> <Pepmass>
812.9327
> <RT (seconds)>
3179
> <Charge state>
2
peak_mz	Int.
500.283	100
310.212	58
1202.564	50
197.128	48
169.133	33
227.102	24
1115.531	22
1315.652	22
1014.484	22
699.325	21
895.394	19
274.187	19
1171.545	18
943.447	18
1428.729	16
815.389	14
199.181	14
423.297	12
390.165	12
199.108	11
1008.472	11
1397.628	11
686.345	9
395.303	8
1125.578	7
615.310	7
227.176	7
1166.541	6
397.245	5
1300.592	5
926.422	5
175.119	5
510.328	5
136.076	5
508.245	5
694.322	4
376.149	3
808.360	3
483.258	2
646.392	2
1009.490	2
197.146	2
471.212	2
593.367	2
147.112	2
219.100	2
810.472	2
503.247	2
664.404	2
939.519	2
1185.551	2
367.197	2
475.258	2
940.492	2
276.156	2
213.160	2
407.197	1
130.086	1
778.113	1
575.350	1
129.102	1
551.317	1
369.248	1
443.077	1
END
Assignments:
175.119 y1 +R
274.187 y2 +V
500.283 y4 +PE
615.310 y5 +D
686.345 y6 +A
815.389 y7 +E
943.447 y8 +Q
1014.484 y9 +A
1115.531 y10 +T
1202.564 y11 +S
1315.652 y12 +L
1428.729 y13 +L
197.128 b2 +PV
310.212 b3 +L
423.297 b4 +L
510.328 b5 +S
810.472 b8 +TAQ
939.519 b9 +E
1125.578 b11 +AD
483.258 y4-NH3
926.422 y8-NH3
593.367 b6-H2O
664.404 b7-H2O
169.133 a2
395.303 a4
199.108 internal PE-CO
199.181 internal LL-CO
213.160 internal VL
227.102 internal PE
227.176 internal LL
Possible sequences:
#1 PVLLSTAQEADPEVR (0.99)
Elemental formula: C70H117N19O25 | Precursor mass error: +2.5 ppm | Matched intensity: 77% | Protein match: Importin-4 (IPO4, Q8TEX9) | Position in protein: 902-916 | Measured neutral mass: 1623.851 Da | Order not fixed by the main ion series: P1-V2, P12-E13

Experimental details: Sample source (organism): Homo sapiens. Precursors were fragmented using HCD.